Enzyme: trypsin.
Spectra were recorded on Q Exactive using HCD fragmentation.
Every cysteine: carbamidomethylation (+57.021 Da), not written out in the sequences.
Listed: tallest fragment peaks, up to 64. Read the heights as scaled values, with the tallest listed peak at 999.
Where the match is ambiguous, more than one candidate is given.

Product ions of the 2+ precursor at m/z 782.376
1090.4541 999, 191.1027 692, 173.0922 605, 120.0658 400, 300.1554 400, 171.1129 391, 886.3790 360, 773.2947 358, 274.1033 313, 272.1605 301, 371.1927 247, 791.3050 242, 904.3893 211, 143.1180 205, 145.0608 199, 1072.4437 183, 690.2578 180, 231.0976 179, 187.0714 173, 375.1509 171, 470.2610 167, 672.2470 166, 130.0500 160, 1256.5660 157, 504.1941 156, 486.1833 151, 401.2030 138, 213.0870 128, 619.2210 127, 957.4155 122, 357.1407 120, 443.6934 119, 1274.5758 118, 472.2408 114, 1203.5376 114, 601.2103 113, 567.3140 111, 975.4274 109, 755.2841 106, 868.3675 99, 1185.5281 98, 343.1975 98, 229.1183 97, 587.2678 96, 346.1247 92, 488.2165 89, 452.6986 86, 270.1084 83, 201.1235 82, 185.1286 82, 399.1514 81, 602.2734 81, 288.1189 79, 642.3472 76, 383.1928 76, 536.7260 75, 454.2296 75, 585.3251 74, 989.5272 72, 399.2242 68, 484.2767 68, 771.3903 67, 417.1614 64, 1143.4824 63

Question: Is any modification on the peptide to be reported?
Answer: No, nothing to report.

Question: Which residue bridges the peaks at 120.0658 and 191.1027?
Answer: The spacing comes out at 71.0369. That corresponds to alanine (A), residue mass 71.0371.

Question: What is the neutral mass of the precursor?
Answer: Neutral mass: 1562.737 Da; formula: (m/z − 1.00728) × 2.

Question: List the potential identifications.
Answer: SGETEDATIADIAVAT (0.99)

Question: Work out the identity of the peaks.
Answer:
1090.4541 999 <b11+>, 191.1027 692 <y2+>, 173.0922 605 <y2-H2O+>, 120.0658 400 <y1+>, 300.1554 400 <internal-IAD>, 171.1129 391 <internal-AV>, 886.3790 360 <b9-H2O+>, 773.2947 358 <b8-H2O+>, 274.1033 313 <b3+>, 272.1605 301 <y3-H2O+>, 371.1927 247 <internal-ADIA>, 791.3050 242 <b8+>, 904.3893 211 <b9+>, 143.1180 205 <internal-AV-CO>, 145.0608 199 <b2+>, 1072.4437 183 <b11-H2O+>, 690.2578 180 <b7+>, 231.0976 179 <internal-ET>, 187.0714 173 <internal-GE>, 375.1509 171 <b4+>, 470.2610 167 <unknown>, 672.2470 166 <b7-H2O+>, 130.0500 160 <unknown>, 1256.5660 157 <b13-H2O+>, 504.1941 156 <b5+>, 486.1833 151 <b5-H2O+>, 401.2030 138 <internal-DATI>, 213.0870 128 <internal-ET-H2O>, 619.2210 127 <b6+>, 957.4155 122 <b10-H2O+>, 357.1407 120 <b4-H2O+>, 443.6934 119 <unknown>, 1274.5758 118 <b13+>, 472.2408 114 <unknown>, 1203.5376 114 <b12+>, 601.2103 113 <b6-H2O+>, 567.3140 111 <unknown>, 975.4274 109 <b10+>, 755.2841 106 <unknown>, 868.3675 99 <unknown>, 1185.5281 98 <b12-H2O+>, 343.1975 98 <y4-H2O+>, 229.1183 97 <internal-DI>, 587.2678 96 <unknown>, 346.1247 92 <internal-TED>, 488.2165 89 <unknown>, 452.6986 86 <unknown>, 270.1084 83 <internal-GET-H2O>, 201.1235 82 <internal-DI-CO>, 185.1286 82 <internal-IA>, 399.1514 81 <unknown>, 602.2734 81 <unknown>, 288.1189 79 <internal-GET>, 642.3472 76 <y7-H2O+>, 383.1928 76 <unknown>, 536.7260 75 <unknown>, 454.2296 75 <unknown>, 585.3251 74 <unknown>, 989.5272 72 <unknown>, 399.2242 68 <internal-DIAV>, 484.2767 68 <unknown>, 771.3903 67 <unknown>, 417.1614 64 <internal-GETE>, 1143.4824 63 <unknown>

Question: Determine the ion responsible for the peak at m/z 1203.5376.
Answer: The ion b12+ accounts for m/z 1203.5376: the first 12 residues (SGETEDATIADI), charge 1+.